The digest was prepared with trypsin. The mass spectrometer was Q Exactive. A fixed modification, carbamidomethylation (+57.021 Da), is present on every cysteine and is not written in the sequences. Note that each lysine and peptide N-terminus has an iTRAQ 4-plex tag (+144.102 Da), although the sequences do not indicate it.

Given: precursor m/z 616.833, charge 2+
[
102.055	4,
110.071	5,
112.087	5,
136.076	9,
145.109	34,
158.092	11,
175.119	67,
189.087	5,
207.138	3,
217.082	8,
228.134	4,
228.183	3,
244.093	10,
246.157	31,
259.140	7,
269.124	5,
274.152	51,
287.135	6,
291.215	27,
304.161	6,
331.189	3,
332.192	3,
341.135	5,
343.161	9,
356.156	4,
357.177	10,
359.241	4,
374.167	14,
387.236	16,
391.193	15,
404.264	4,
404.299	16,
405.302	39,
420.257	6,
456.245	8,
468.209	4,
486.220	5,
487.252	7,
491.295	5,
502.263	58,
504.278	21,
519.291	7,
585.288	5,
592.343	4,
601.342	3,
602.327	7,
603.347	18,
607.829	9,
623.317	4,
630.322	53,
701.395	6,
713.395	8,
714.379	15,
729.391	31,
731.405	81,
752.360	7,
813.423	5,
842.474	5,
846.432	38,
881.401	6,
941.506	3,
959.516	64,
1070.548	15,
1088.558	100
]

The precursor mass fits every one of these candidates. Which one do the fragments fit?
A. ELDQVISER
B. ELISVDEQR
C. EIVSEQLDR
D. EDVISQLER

A = ELDQVISER.

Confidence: 0.99
Assigned peaks:
mz,ion
102.055,Imm-E
112.087,Imm-R-NH3
145.109,cleaved tag
158.092,y1-NH3
175.119,y1
189.087,internal SE-CO
217.082,internal SE
228.134,internal QV
244.093,internal DQ
246.157,a1
274.152,b1
287.135,y2-NH3
304.161,y2
343.161,internal DQV
357.177,internal LDQ
359.241,a2
374.167,y3-NH3
387.236,b2
391.193,y3
456.245,internal LDQV
487.252,y4-NH3
502.263,b3
504.278,y4
602.327,a4
603.347,y5
607.829,parent-H2O 2+
630.322,b4
701.395,a5
713.395,y6-H2O
714.379,y6-NH3
729.391,b5
731.405,y6
842.474,b6
846.432,y7
941.506,y8-H2O
959.516,y8